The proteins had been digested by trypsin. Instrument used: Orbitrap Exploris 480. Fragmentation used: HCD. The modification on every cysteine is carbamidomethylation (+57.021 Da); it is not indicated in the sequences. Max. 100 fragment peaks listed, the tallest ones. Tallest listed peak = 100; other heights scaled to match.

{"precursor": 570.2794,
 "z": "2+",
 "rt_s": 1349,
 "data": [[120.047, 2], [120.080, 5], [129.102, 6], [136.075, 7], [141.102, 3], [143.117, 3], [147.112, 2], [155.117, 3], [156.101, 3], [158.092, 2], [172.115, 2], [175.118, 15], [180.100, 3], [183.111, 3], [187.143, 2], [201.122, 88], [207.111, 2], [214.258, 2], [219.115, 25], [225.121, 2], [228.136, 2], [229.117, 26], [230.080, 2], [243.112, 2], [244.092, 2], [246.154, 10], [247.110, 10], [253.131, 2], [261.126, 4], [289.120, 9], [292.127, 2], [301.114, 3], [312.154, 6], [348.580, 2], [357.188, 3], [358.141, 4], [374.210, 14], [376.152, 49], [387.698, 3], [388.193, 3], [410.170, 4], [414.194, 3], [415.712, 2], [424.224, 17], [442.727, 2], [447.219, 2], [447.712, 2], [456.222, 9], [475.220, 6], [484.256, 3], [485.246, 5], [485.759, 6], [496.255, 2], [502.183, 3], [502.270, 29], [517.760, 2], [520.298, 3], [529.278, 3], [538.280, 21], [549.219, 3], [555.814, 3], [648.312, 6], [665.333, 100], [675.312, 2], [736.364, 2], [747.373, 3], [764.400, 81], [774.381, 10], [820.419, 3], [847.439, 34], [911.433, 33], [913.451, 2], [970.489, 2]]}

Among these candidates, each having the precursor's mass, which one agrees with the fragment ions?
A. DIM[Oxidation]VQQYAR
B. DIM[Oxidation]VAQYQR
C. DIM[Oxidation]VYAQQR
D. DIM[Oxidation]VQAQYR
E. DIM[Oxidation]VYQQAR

Result: E, DIM[Oxidation]VYQQAR. b and y ions matched in the spectrum: 9 for A, 8 for B, 9 for C, 8 for D and 11 for E.

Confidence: near certain, 99%
Assigned peaks:
- y(1) +R, 175.12
- y(2) +A, 246.15
- y(3) +Q, 374.21
- y(4) +Q, 502.27
- y(5) +Y, 665.33
- y(6) +V, 764.40
- y(7) +M[Oxidation], 911.43
- y(7)++, 456.22
- b(2) +DI, 229.12
- b(3) +M[Oxidation], 376.15
- b(4) +V, 475.22
- y(1)-NH3, 158.09
- y(3)-NH3, 357.19
- y(4)-NH3, 485.25
- y(5)-NH3, 648.31
- y(6)-NH3, 747.37
- y(7)-CH4SO, 847.44
- y(7)-CH4SO++, 424.22
- y(7)-NH3++, 447.71
- b(3)-CH4SO, 312.15
- b(3)-H2O, 358.14
- a(2), 201.12
- prec-CH4SO++, 538.28
- internal M[Oxidation]V-CO, 219.12
- internal M[Oxidation]V, 247.11
- internal IM[Oxidation], 261.13
- internal YQ, 292.13
- internal M[Oxidation]VY, 410.17
- Imm-Y, 136.08